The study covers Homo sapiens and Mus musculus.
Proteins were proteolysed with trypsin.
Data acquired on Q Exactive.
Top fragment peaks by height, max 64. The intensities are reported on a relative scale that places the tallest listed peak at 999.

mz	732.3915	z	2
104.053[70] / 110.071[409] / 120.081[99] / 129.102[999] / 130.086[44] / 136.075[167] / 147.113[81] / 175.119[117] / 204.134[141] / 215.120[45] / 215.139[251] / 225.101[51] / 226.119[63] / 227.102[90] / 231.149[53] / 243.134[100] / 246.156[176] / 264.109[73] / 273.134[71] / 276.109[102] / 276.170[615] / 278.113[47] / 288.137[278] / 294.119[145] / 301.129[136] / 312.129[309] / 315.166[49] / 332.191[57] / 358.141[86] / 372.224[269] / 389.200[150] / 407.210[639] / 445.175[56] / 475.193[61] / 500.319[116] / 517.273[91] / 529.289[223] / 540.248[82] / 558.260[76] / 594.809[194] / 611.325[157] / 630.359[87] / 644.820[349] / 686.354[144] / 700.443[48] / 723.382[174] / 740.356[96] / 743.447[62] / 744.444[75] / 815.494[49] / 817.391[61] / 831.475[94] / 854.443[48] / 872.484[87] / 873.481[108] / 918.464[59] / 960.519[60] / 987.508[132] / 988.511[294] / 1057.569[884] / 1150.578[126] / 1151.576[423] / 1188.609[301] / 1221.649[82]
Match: FKMPEMSIKPQK (99%)
Modifications: none | Error: +0.6 ppm | Explained intensity: 49% | Bonds covered: 7 of 11 | Species: Homo sapiens | Precursor neutral mass: 1462.768 Da | Residues the ladder does not order: F1-K2, M6-I8, P10-Q11
Peak labels:
immonium M 104.053
immonium F 120.081
y1-H2O 129.102
y1-NH3 130.086
y1 147.113
b2 276.170
internal MPE 358.141
y3 372.224
b3-H2O 389.200
b3 407.210
internal PEMS 445.175
y4 500.319
y9++ 529.289
internal PEMSI 558.260
y10++ 594.809
internal PEMSIK 686.354
parent-H2O++ 723.382
y7 831.475
y8 960.519
y9 1057.569
y10 1188.609
Probable second peptide in the scan: SSHYDELLAAEAR [z=2] - y1 175.119, y2 246.156, b3 312.129, b4 475.193, y5 517.273, y6 630.359, y8 872.484, y9 987.508, y10 1150.578